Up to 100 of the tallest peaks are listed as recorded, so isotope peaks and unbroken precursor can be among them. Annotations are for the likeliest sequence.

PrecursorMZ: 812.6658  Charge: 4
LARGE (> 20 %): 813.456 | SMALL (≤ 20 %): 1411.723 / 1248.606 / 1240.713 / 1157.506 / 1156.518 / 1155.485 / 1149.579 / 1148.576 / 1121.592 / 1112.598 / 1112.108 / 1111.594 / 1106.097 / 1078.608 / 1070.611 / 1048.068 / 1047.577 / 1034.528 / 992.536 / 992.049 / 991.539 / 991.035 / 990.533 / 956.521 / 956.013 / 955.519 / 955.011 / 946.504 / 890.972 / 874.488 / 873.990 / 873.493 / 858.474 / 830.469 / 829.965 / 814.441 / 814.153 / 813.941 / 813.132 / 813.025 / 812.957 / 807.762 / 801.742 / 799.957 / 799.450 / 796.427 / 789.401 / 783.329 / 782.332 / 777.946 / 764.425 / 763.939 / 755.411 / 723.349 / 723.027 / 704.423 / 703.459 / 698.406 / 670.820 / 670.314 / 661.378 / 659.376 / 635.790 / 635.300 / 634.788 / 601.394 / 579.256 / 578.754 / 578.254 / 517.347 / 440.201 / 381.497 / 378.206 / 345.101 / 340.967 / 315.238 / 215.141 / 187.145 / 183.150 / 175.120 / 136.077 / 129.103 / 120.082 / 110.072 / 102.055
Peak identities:
175.120	y1
517.347	y4
703.459	y6
829.965	y15^2
873.493	y16^2
955.011	y17^2
990.533	y18^2
1111.594	y20^2
782.332	b7
440.201	b8^2
1155.485	b10
578.254	b10^2
634.788	b11^2
670.314	b12^2
946.504	y17-NH3^2
102.055	immonium E
110.072	immonium H
120.082	immonium F
136.077	immonium Y
578.754	b10^2+i
579.256	b10^2+2i
670.820	b12^2+i
783.329	b7+i
830.469	y15^2+i
873.990	y16^2+i
874.488	y16^2+2i
955.519	y17^2+i
956.013	y17^2+2i
956.521	y17^2+3i
991.035	y18^2+i
991.539	y18^2+2i
Candidate peptides:
1. AQMHQGEPFELAYSEIQRETGAASVTLKR - 0.90
Modified residues: none; Elemental formula: C140H223N41O46S; Calculated monoisotopic mass: 3246.6092 Da; Share of listed intensity explained: 27%; Bond coverage: 11 of 28; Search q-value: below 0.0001; Organism: Acididesulfobacillus acetoxydans

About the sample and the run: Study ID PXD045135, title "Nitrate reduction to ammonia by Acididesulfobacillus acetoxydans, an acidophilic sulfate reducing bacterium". The sample was sourced from Acididesulfobacillus acetoxydans. Experimental condition: strain: DSM 29876; material: cells; medium: anoxic basal medium with glycerol and yeast extract; time: mid-exponential phase; treatment: nitrate as electron acceptor (20 mM nitrate). The proteins underwent trypsin digestion. Instrument used: Orbitrap Exploris 480. Fragmentation used: HCD.